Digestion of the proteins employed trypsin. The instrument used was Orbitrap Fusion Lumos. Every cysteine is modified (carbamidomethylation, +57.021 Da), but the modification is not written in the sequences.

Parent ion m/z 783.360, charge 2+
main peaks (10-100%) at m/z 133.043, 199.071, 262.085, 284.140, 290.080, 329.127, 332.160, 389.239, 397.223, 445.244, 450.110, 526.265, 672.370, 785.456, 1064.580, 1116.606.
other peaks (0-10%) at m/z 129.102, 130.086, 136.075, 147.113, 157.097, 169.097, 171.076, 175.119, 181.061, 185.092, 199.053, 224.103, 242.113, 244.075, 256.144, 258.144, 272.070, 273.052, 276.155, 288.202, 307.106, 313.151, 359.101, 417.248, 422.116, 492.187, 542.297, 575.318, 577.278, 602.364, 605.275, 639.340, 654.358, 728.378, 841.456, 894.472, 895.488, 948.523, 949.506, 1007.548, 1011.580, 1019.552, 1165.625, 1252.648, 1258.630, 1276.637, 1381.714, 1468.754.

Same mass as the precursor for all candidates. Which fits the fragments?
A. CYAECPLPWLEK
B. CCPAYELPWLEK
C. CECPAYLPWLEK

Pick C, CECPAYLPWLEK. Match counts for b and y ions: 6 for A, 6 for B and 12 for C.

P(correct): 99%
Peak assignments: 147.11 [y1], 276.16 [y2], 389.24 [y3], 575.32 [y4], 672.37 [y5], 785.46 [y6], 948.52 [y7], 1019.55 [y8], 1116.61 [y9], 1276.64 [y10], 290.08 [b2], 450.11 [b3], 129.10 [y1-H2O], 130.09 [y1-NH3], 258.14 [y2-H2O], 654.36 [y5-H2O], 1258.63 [y10-H2O], 272.07 [b2-H2O], 133.04 [a1], 262.09 [a2], 422.12 [a3], 169.10 [int(PA)], 256.14 [int(PW-CO)], 284.14 [int(PW)], 329.13 [int(CPA)], 332.16 [int(PAY)], 397.22 [int(LPW)], 445.24 [int(PAYL)], 492.19 [int(CPAY)], 526.27 [int(PWLE)], 542.30 [int(PAYLP)], 728.38 [int(PAYLPW)], 136.08 [imm(Y)]